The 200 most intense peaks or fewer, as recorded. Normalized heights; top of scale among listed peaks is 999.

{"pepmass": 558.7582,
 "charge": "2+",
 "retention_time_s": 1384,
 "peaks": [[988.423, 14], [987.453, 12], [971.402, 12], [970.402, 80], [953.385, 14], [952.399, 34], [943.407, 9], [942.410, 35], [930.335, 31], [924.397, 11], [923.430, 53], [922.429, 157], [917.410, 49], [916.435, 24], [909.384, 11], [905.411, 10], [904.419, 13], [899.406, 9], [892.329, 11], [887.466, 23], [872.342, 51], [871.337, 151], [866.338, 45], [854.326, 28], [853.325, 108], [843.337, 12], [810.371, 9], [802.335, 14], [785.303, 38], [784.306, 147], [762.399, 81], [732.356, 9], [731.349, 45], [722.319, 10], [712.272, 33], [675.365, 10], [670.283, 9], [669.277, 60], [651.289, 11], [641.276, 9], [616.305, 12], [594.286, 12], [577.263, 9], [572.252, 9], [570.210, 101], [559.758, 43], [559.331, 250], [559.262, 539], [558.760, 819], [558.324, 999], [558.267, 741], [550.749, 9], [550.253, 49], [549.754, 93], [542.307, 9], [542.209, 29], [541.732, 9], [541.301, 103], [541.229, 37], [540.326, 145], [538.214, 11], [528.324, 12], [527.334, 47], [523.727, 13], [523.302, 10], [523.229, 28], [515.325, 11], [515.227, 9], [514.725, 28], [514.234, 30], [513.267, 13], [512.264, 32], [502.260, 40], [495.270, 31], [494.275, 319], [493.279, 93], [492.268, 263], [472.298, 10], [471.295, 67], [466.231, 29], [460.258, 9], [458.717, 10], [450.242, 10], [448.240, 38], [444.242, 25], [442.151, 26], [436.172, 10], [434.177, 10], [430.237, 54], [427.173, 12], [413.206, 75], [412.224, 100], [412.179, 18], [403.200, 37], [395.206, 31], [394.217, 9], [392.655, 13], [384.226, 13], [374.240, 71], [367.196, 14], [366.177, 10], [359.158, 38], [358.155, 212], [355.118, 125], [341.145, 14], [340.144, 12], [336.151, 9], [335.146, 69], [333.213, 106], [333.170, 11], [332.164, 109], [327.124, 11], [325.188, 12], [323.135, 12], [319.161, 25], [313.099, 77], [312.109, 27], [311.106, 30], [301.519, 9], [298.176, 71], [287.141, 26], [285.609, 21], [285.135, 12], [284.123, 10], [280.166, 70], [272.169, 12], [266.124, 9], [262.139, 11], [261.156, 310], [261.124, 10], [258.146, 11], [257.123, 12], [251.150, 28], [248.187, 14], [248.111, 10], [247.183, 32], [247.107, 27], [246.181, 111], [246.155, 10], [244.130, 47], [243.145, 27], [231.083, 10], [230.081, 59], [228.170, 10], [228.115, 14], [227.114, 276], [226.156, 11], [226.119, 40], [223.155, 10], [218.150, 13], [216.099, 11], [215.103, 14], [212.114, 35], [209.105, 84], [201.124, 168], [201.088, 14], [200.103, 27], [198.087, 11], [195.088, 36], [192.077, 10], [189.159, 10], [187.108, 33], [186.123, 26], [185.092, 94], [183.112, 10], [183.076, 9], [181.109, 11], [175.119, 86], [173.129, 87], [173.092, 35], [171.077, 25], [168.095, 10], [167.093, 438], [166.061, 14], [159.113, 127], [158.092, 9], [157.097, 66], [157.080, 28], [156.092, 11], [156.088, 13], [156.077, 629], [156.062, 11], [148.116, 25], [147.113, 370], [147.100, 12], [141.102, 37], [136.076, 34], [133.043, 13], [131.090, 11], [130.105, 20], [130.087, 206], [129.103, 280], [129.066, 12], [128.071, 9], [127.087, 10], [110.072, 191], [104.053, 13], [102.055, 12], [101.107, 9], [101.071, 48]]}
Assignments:
- 147.113: y1
- 246.181: y2
- 333.213: y3
- 448.240: y4
- 675.365: y6
- 762.399: y7
- 922.429: y8
- 355.118: b2
- 442.151: b3
- 570.210: b4
- 285.609: b4++
- 669.277: b5
- 335.146: b5++
- 784.306: b6
- 392.655: b6++
- 871.337: b7
- 436.172: b7++
- 970.402: b8
- 129.103: y1-H2O
- 130.087: y1-NH3
- 228.170: y2-H2O
- 904.419: y8-H2O
- 853.325: b7-H2O
- 952.399: b8-H2O
- 953.385: b8-NH3
- 167.093: a1
- 327.124: a2
- 843.337: a7
- 942.410: a8
- 549.754: precursor-H2O++
- 558.760: precursor++
- 101.071: imm. Q
- 101.107: imm. K
- 110.072: imm. H
- 133.043: imm. C(cam)
- 130.105: y1-H2O isotope
- 131.090: y1-NH3 isotope
- 148.116: y1 isotope
- 168.095: a1 isotope
- 247.183: y2 isotope
- 248.187: y2 2nd isotope
- 550.253: precursor-H2O++ isotope
- 550.749: precursor-H2O++ 2nd isotope
- 559.262: precursor++ isotope
- 670.283: b5 isotope
- 785.303: b6 isotope
- 854.326: b7-H2O isotope
- 872.342: b7 isotope
- 923.430: y8 isotope
- 943.407: a8 isotope
- 971.402: b8 isotope
Candidate: H[Carbamidomethyl]C[Carbamidomethyl]SQVDSVK
Confidence in the match: 0.80
Alternative assignments: [Carbamidomethyl]-HC[Carbamidomethyl]SQVDSVK (0.10)
Observed mass: 1115.502 Da

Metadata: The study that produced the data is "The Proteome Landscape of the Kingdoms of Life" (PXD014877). Experimental condition: organism: Gallus gallus; fraction: high-pH fraction 7. The peptides come from proteins digested with trypsin. Instrument: Q Exactive; fragmentation: HCD.